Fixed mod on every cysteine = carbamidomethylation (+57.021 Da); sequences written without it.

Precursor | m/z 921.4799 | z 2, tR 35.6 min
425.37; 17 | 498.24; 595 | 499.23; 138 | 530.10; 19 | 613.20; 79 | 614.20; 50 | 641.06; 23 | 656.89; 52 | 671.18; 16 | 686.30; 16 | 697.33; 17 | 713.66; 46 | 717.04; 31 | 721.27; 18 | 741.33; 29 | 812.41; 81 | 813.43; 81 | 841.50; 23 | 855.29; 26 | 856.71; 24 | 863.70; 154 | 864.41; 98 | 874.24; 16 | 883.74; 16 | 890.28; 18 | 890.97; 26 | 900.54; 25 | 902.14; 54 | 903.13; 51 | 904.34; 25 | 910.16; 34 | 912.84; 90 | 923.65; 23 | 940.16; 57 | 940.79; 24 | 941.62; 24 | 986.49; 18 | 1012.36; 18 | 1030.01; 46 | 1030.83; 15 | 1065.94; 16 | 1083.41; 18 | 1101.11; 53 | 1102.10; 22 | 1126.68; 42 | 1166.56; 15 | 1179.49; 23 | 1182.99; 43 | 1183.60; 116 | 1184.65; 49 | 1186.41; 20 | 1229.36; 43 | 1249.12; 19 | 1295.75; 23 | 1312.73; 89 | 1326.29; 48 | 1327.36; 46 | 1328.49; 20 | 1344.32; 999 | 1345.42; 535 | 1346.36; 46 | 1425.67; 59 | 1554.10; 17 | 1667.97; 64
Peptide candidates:
  DTAELEGWQAKDPLIR [0.99]
Formula: C81H128N22O27
Calculated monoisotopic mass: 1840.9319 Da
Precursor mass error: +7.2 ppm
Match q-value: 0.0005
Species: Trichococcus patagoniensis
Neutral mass: 1840.945 Da
Order not shown by the fragments: A3-E4, P13-R16
Fragment matches:
498.24  y4
499.23  y4 iso1
613.20  y5
641.06  b6-H2O
656.89  y11++
741.33  y6
812.41  y7
813.43  y14++
863.70  y15++
902.14  b8
1126.68  y9
1183.60  y10
1184.65  y10 iso1
1229.36  b11
1312.73  y11
1344.32  b12
1345.42  b12 iso1
1425.67  y12

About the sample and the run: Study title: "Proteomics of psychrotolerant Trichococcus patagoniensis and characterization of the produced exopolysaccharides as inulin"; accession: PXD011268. Organism(s): Trichococcus patagoniensis. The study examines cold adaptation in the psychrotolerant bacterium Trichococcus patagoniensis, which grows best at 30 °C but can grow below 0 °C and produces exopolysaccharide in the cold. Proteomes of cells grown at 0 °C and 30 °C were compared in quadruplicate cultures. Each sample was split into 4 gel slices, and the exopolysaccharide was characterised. Digestion was done with trypsin. Instrument and fragmentation method: LTQ Orbitrap, CID. Fragments were measured at unit resolution, so match them within 0.5 m/z.